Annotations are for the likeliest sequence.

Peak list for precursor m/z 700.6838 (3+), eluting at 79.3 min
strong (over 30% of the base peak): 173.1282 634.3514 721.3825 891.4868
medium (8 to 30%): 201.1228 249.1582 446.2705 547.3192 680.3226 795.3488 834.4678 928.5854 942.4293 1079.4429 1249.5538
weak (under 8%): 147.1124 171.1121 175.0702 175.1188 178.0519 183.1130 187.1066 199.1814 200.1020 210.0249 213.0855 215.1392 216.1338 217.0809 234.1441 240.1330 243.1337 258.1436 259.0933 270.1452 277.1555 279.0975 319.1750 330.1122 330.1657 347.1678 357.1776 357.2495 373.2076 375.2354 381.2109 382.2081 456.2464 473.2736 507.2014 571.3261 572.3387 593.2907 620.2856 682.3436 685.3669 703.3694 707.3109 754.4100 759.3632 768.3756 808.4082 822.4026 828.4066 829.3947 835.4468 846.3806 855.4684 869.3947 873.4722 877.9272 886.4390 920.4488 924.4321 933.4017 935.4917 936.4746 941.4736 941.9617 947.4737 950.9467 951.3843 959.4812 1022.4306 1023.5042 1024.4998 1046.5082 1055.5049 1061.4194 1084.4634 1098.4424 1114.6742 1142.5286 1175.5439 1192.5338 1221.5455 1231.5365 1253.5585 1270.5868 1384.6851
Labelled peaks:
  147.11 y1
  234.14 y2
  381.21 y3
  593.29 y5
  680.32 y6
  795.35 y7
  1055.50 y9
  1142.53 y10
  1270.59 y11
  886.44 y15 2+
  201.12 b2
  216.13 y2-H2O
  1253.56 y11-NH3
  183.11 b2-H2O
  941.47 b8-NH3
  173.13 a2
Possible peptides:
#1 SLQEMKLQSLFDSPDFSK | 99%
Modifications: none
Molecular formula: C93H146N22O31S
Precursor mass error: +2.4 ppm
Measured neutral mass: 2099.030 Da
Residues whose order the peaks leave open: S1-L2, E4-L7, L10-F11, P14-D15

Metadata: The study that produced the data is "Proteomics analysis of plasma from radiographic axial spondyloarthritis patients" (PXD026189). The sample comes from Homo sapiens. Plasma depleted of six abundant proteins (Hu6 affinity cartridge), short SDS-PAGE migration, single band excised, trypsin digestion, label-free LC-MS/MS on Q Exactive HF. Sample details: material: depleted plasma; treatment: adalimumab; clinical group: axial spondyloarthritis, responder. Proteins were proteolysed with trypsin. Spectra were acquired on Q Exactive HF.